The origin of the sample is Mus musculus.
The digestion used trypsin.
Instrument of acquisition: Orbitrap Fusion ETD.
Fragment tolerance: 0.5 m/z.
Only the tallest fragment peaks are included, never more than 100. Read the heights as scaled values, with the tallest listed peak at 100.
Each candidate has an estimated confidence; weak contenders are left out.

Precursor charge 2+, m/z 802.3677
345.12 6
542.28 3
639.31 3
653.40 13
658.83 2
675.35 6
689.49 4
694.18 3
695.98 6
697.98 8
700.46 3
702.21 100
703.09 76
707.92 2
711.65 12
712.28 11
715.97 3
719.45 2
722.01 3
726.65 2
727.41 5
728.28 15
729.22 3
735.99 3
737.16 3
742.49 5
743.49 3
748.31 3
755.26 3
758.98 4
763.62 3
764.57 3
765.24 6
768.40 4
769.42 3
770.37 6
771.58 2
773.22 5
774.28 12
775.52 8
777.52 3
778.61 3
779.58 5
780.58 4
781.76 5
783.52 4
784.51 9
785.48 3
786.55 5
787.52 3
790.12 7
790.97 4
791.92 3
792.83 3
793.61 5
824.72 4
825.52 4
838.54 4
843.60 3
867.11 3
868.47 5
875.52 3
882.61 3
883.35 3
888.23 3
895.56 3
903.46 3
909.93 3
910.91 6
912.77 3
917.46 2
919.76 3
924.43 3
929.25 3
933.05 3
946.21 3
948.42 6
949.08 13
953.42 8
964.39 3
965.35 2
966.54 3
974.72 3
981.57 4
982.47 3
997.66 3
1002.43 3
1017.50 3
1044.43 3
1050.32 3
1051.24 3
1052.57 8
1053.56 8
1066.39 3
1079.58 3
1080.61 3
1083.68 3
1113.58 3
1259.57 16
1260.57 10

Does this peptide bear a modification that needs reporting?
No modification to report.

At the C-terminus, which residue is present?
Tyrosine (Y).

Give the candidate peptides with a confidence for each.
SKESGWVENEIYY [99%]

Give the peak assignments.
y10 or b11 (1259.57); b7 (774.28); b12^2 (712.28); b6 (675.35); b8 (903.46); b9 (1017.50)

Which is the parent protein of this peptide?
Layilin (Layn, Q8C351), residues 369 to 381.

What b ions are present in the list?
b6, b7, b8, b9 and b12.

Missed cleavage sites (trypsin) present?
missed=1; after K2.